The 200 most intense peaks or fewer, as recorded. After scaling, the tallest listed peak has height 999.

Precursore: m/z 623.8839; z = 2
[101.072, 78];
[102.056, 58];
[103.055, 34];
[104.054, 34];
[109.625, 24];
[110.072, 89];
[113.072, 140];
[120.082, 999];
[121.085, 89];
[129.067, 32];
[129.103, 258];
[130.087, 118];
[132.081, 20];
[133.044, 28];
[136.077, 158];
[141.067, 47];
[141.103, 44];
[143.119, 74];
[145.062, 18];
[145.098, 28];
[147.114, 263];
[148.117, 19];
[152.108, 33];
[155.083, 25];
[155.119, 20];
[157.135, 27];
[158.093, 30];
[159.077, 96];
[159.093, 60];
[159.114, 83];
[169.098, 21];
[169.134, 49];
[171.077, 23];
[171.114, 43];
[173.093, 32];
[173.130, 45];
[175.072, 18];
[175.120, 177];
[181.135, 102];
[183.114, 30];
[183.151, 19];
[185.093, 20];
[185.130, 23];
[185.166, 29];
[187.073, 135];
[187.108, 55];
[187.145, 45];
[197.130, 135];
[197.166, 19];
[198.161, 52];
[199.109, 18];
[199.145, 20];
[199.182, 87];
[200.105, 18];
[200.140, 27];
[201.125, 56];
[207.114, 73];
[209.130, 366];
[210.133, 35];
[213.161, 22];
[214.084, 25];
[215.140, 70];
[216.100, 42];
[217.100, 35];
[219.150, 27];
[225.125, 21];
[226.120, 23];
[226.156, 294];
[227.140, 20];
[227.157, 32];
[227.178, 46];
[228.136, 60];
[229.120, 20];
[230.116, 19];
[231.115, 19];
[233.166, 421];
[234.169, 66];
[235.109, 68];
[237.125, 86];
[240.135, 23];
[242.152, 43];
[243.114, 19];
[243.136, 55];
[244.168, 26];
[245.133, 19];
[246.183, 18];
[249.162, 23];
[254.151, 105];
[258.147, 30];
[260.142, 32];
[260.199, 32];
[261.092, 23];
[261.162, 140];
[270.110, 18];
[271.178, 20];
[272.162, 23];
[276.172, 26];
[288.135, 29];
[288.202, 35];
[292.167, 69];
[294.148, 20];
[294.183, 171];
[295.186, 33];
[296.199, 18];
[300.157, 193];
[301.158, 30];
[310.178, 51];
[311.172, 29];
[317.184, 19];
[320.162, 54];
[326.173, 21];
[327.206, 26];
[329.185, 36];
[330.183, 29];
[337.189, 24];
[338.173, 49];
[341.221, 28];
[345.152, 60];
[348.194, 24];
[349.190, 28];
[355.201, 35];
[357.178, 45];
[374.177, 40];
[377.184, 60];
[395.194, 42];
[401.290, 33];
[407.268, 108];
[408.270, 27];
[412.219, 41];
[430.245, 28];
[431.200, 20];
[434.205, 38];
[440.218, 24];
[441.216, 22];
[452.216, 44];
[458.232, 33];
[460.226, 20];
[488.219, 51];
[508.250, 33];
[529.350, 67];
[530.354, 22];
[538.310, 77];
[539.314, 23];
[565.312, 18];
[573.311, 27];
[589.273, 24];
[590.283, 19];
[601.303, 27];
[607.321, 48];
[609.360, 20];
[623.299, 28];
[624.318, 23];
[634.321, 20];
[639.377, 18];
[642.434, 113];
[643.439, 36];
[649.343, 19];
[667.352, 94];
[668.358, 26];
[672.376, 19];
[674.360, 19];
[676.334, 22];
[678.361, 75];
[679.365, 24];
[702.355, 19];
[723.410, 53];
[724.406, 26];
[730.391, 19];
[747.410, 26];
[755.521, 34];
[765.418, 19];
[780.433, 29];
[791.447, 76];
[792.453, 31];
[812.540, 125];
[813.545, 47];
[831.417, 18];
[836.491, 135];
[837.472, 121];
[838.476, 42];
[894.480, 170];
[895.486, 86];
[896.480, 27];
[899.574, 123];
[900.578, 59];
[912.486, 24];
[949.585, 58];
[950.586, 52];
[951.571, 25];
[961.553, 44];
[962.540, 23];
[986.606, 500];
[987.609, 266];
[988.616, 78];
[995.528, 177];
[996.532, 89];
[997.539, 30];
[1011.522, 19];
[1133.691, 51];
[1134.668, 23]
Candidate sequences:
1) LFSSGLIQLIR: 99%
PTMs: none
Chemical formula: C58H99N15O15
Monoisotopic mass: 1245.7445 Da
Intensity explained: 30%
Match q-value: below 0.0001
Order not fixed by the main ion series: L1-F2
Interpreted peaks:
ion	m/z
imm(Q)	101.072
imm(F)	120.082
imm(F) isotope	121.085
y1-NH3	158.093
y1	175.120
a2	233.166
a2 isotope	234.169
int SGL-H2O	240.135
int SGL	258.147
b2	261.162
y2-NH3	271.178
y2	288.202
b3-H2O	330.183
b3	348.194
y3	401.290
y4	529.350
y4 isotope	530.354
y5	642.434
y5 isotope	643.439
y6	755.521
y7	812.540
y7 isotope	813.545
y8	899.574
y8 isotope	900.578
y9	986.606
y9 isotope	987.609
y9 2nd isotope	988.616

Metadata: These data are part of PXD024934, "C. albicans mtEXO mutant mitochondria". This one is from Candida albicans. Sample conditions: material: isolated mitochondria; extract: FASP trypsin digest. The digestion used trypsin. The measurements used LTQ Orbitrap Elite as the mass spectrometer and HCD for fragmentation.